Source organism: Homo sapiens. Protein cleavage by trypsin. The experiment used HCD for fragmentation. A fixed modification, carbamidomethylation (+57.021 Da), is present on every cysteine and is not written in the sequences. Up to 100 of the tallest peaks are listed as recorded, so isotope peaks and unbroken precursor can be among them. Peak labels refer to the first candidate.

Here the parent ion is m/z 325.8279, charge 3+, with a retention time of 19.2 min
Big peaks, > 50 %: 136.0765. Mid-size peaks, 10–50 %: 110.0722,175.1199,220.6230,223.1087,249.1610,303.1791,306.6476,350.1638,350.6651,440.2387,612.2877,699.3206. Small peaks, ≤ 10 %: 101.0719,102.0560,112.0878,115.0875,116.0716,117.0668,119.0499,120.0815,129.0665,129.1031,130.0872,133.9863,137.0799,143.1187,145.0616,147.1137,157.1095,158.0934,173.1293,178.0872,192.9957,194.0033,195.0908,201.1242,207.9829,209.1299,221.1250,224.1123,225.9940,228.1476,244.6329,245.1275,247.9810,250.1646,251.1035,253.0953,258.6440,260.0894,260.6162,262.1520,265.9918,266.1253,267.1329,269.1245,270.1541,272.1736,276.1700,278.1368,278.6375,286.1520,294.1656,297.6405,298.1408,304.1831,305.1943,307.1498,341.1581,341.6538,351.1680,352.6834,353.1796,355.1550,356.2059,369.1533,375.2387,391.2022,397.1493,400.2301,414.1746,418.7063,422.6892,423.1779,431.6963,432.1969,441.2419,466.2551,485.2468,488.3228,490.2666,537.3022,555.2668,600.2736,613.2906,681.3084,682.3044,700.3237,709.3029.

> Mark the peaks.
175.12	y1
303.18	y2
440.24	y3
220.62	y3²⁺
555.27	y4
278.14	y4²⁺
612.29	y5
306.65	y5²⁺
699.32	y6
350.16	y6²⁺
431.70	y7²⁺
157.11	y1-H2O
158.09	y1-NH3
286.15	y2-NH3
297.64	y5-H2O²⁺
681.31	y6-H2O
341.16	y6-H2O²⁺
341.65	y6-NH3²⁺
422.69	y7-H2O²⁺
423.18	y7-NH3²⁺
249.16	a2
117.07	internal-SG-CO
145.06	internal-SG
223.11	internal-YS-CO
251.10	internal-YS
253.10	internal-DH
260.09	internal-SGD
266.13	internal-HQ
397.15	internal-SGDH
101.07	immonium Q
110.07	immonium H
112.09	immonium R-NH3
136.08	immonium Y
137.08	immonium Y M+1
221.13	y3²⁺ M+1
224.11	internal-YS-CO M+1
250.16	a2 M+1
278.64	y4²⁺ M+1
298.14	y5-H2O²⁺ M+1
304.18	y2 M+1
307.15	y5²⁺ M+1
350.67	y6²⁺ M+1
351.17	y6²⁺ M+2
432.20	y7²⁺ M+1
441.24	y3 M+1
613.29	y5 M+1
700.32	y6 M+1

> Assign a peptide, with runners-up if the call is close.
1. LYSGDHQR - 99%

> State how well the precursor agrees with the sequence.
+5.0 ppm, based on a calculated m/z of 325.8263.

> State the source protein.
Pleckstrin homology domain-containing family A member 7 (PLEKHA7, Q6IQ23), residues 1061 to 1068.

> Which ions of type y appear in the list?
y1, y2, y3, y4, y5, y6 and y7.

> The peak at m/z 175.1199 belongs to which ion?
It is y1 at m/z 175.1199: the last residue (R), charge 1+.